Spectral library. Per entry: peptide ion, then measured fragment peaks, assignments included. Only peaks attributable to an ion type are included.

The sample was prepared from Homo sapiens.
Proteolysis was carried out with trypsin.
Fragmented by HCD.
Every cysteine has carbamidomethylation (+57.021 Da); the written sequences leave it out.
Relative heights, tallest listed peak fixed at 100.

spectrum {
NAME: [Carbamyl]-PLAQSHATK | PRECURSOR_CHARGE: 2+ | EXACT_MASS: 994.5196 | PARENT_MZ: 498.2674
141.066, 100.0 "b1"
742.384, 71.8 "y7"
254.150, 36.7 "b2"
855.467, 26.3 "y8"
543.288, 24.9 "y5"
671.348, 20.4 "y6"
226.155, 17.4 "a2"
654.320, 13.9 "y6-NH3"
319.198, 13.8 "y3"
424.192, 12.4 "int(AQSH)"
456.257, 11.1 "y4"
724.376, 8.7 "y7-H2O"
248.161, 7.5 "y2"
147.113, 7.4 "y1"
209.103, 7.3 "int(HA)"
225.099, 7.3 "int(SH)"
296.135, 7.0 "int(SHA)"
653.338, 7.0 "y6-H2O"
325.187, 6.9 "b3"
525.279, 6.7 "y5-H2O"
129.102, 6.7 "y1-H2O"
438.247, 4.5 "y4-H2O"
130.086, 4.4 "y1-NH3"
}
Confidence in the match: 0.99